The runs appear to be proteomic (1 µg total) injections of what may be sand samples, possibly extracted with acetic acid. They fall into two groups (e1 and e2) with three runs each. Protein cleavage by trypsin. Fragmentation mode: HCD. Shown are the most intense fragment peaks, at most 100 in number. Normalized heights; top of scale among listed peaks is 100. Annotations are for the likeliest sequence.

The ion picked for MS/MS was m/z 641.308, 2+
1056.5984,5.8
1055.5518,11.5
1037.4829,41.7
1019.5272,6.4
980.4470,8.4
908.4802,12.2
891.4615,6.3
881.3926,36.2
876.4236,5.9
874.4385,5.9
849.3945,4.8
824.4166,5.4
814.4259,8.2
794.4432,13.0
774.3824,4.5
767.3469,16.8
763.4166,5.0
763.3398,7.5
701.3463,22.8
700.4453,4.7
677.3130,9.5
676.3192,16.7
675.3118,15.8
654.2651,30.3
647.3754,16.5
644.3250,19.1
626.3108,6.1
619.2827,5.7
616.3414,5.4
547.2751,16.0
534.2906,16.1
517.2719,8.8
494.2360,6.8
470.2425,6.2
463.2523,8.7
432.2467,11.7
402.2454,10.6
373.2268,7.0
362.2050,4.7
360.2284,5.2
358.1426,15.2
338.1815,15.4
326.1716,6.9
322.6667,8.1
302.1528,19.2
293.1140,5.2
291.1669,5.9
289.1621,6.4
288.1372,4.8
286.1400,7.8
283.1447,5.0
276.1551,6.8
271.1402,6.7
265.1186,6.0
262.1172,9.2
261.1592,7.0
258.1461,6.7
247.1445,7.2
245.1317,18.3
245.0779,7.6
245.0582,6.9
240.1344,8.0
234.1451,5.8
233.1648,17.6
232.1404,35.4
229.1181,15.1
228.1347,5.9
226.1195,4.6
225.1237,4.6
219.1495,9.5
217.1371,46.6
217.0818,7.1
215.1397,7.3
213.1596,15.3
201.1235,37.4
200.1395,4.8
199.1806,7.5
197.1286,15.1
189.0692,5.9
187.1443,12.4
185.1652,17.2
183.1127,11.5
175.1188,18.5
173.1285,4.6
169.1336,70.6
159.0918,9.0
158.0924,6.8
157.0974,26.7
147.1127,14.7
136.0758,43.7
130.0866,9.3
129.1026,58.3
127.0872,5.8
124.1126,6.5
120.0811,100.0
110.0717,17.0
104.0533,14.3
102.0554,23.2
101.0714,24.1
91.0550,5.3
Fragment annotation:
175.12 → y(1)
232.14 → y(2)
494.24 → y(4)
654.27 → y(5)
767.35 → y(6)
881.39 → y(7)
1037.48 → y(9)
245.13 → b(2)
302.15 → b(3)
158.09 → y(1)-NH3
217.14 → a(2)
271.14 → internal-GVN
288.14 → internal-MGV
104.05 → Imm-M
120.08 → Imm-F
Top candidate: LMGVNLC[Carbamidomethyl]FDGR (0.99)
Modified residues: carbamidomethylation on C7 | Calculated monoisotopic mass: 1280.6006 Da | Intensity explained: 29% | Cleavages seen: 8 of 10 | Measured neutral mass: 1280.601 Da
Likely interfering peptide: FLQQFVDIGGR (2+, m/z 640.34): b(2) 261.16, y(3) 289.16, y(4) 402.25, y(5) 517.27, y(6) 616.34, b(6) 763.42, y(8) 891.46, y(9) 1019.53